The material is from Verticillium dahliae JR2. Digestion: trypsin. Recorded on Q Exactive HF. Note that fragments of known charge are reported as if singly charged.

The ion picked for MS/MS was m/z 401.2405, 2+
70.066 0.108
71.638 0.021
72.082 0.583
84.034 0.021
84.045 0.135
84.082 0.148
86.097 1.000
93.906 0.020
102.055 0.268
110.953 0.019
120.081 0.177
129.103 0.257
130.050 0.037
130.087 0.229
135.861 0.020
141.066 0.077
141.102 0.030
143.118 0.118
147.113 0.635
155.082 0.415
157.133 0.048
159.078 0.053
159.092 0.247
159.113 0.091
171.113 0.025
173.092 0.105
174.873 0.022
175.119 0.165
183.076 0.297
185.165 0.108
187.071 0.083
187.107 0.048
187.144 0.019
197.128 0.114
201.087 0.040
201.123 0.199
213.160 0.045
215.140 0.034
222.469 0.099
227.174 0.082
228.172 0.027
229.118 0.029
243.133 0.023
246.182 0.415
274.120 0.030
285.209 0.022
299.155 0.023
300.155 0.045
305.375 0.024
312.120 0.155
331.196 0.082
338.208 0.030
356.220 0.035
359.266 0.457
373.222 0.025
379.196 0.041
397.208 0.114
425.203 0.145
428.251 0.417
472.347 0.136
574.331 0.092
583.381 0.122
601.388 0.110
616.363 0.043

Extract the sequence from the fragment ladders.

For the precursor at m/z 401.2405 in charge state 2+, the neutral mass is 800.466 Da.

The y series is read from the C-terminus and starts from water plus a proton (19.018):
y1 147.113: +128.095 = K
y2 246.182: +99.069 = V
y3 359.266: +113.084 = L/I
y4 472.347: +113.081 = L/I
y5 601.388: +129.041 = E
Gap from the last y ion to MH+: 200.09 = a gap (could be A + E, in either order)

From these steps alone: <200.09>ELLVK. L stands for leucine or isoleucine, which have the same mass.

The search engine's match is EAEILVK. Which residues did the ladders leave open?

200.09 Da is EA, whose residues add up to 200.080.
Calculated mass 800.464 Da; observed 800.466 Da.

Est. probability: 99%
Peak assignments:
ion	m/z
imm V	72.082
imm E-H2O	84.045
imm K-NH3	84.082
imm L/I	86.097
a1	102.055
y1-H2O	129.103
y1-NH3	130.087
y1	147.113
a2	173.092
b2-H2O	183.076
int LV-CO	185.165
b2	201.087
int LV	213.160
int EI-CO	215.140
int IL	227.174
y2-H2O	228.172
int EI	243.133
y2	246.182
b3-H2O	312.120
int EIL-H2O	338.208
int EIL	356.220
y3	359.266
b4-H2O	425.203
y4	472.347
y5-H2O	583.381
y5	601.388